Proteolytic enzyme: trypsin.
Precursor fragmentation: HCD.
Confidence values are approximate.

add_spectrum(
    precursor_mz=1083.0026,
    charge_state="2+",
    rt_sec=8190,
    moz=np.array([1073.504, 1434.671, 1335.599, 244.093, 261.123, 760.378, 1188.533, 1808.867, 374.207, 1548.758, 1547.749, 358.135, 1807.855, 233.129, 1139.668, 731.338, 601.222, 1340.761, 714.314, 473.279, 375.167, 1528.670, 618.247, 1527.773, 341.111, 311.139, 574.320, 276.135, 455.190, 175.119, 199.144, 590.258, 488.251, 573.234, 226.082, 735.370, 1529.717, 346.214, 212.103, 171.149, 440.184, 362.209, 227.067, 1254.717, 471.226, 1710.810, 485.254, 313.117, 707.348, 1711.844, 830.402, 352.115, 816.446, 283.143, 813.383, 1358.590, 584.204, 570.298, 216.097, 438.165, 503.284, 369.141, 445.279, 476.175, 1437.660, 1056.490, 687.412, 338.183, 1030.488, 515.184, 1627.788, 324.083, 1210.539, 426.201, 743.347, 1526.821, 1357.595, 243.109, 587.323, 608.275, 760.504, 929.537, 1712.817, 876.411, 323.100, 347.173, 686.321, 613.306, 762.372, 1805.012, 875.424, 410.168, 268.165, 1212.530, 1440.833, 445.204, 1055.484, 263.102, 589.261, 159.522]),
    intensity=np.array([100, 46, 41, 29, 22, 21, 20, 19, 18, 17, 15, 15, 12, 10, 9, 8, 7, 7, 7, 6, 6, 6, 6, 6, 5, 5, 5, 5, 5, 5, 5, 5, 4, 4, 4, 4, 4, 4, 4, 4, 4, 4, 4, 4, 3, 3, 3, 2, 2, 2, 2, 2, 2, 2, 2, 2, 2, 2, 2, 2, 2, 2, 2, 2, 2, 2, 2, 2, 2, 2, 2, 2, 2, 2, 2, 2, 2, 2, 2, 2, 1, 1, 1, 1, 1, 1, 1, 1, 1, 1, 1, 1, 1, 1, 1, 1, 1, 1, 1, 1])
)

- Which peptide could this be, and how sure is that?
  NENPYIVFDPTDFQFYR [confident]

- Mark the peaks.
  y1 +R at 175.119, y2 +Y at 338.183, y3 +F at 485.254, y4 +Q at 613.306, y5 +F at 760.378, y8 +PTD at 1073.504, y9 +D at 1188.533, y10 +F at 1335.599, y11 +V at 1434.671, y12 +I at 1547.749, y13 +Y at 1710.810, y14 +P at 1807.855, b2 +NE at 244.093, b3 +N at 358.135, b4 +P at 455.190, b5 +Y at 618.247, b6 +I at 731.338, b7 +V at 830.402, y5-NH3 at 743.347, y8-H2O at 1055.484, y8-NH3 at 1056.490, b2-H2O at 226.082, b2-NH3 at 227.067, b3-NH3 at 341.111, b4-NH3 at 438.165, b5-NH3 at 601.222, b6-NH3 at 714.314, b7-NH3 at 813.383, a2 at 216.097, a5 at 590.258, internal NP at 212.103, internal PY-CO at 233.129, internal PY at 261.123, internal FD at 263.102, internal FQ at 276.135, internal FY-CO at 283.143, internal FY at 311.139, internal PYI at 374.207, internal NPY at 375.167, internal PYIV at 473.279, internal NPYI at 488.251, internal PTDFQ at 589.261, internal PYIVFD at 735.370, y12+i at 1548.758, y14+i at 1808.867
Probable co-eluting peptide: VVYFESVSNPILEIADLQK (2+), giving b2 at 199.144, b3 at 362.209, y4 at 503.284, y5 at 574.320, y7 at 816.446, y10 at 1139.668